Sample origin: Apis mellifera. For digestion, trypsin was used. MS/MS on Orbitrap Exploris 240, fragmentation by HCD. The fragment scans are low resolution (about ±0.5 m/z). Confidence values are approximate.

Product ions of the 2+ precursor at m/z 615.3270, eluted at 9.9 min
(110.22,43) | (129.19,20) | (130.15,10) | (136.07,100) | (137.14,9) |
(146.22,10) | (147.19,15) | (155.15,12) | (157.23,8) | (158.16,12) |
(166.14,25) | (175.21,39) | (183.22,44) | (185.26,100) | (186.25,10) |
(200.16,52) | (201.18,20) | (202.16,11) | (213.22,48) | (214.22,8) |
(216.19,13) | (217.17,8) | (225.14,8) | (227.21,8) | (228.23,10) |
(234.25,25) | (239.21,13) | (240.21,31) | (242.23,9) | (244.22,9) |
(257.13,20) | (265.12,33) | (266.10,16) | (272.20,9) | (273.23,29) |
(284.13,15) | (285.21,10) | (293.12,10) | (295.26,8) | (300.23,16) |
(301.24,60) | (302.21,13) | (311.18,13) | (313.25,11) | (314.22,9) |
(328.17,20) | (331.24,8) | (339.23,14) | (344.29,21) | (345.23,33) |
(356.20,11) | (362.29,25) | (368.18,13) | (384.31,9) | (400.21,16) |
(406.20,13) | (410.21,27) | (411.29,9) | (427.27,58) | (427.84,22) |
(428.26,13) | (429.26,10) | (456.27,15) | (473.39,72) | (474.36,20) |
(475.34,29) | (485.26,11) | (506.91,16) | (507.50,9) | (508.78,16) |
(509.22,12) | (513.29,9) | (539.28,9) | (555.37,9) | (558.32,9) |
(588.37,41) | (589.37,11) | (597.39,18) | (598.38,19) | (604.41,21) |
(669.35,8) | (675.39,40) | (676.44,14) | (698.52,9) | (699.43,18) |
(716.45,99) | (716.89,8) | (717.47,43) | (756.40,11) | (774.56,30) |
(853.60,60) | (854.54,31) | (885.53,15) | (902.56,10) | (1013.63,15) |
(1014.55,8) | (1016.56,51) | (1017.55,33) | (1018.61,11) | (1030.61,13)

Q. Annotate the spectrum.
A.
147.19  y1 +K
234.25  y2 +S
362.29  y3 +Q
475.34  y4 +L
604.41  y5 +E
675.39  y6 +A
774.56  y7 +V
902.56  y8 +Q
1030.61  y9 +Q
200.16  b2 +AQ
328.17  b3 +Q
456.27  b4 +Q
555.37  b5 +V
129.19  y1-H2O
216.19  y2-H2O
311.18  b3-NH3
300.23  a3
676.44  y6 isotope

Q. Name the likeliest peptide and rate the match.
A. AQQQVAELQSK (confidence 99%)

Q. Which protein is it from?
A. Apolipophorin-III-like protein (A4, A0A8U1C068), residues 123 to 133.

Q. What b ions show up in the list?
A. b2, b3, b4 and b5.

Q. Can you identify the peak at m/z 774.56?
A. Peak at m/z 774.56, assigned y7: the last 7 residues (VAELQSK), charge 1+.